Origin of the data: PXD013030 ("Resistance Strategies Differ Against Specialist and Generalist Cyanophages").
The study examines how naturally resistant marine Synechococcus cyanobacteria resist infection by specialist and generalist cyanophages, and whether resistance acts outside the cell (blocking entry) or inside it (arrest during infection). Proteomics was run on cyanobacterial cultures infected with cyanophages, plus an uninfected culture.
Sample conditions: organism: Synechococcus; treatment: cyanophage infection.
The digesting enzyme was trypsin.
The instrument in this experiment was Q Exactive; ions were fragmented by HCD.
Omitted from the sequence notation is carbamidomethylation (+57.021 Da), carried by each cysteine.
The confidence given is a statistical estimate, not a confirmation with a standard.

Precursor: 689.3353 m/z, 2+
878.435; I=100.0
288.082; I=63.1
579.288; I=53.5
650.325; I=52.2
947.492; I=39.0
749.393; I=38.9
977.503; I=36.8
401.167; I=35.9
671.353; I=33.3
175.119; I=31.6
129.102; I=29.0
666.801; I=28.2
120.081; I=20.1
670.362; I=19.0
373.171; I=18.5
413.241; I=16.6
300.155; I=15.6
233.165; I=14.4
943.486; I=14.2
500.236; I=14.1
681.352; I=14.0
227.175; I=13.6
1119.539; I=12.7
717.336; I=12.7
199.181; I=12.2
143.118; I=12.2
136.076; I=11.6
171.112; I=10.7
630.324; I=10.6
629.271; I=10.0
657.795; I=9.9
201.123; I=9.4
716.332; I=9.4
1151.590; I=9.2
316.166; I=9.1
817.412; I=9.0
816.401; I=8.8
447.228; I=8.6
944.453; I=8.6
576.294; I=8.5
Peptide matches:
* DGDLVEVAP(+15.99)GYAR (more likely than not, 70%)
Identified fragments: 878.435: y8+; 288.082: b3+; 579.288: y5+; 650.325: y6+; 749.393: y7+; 977.503: y9+; 401.167: b4+; 175.119: y1+; 373.171: a4+; 300.155: internal EVA; 500.236: b5+; 143.118: internal VA-CO; 136.076: imm. Y; 171.112: internal VA; 629.271: b6+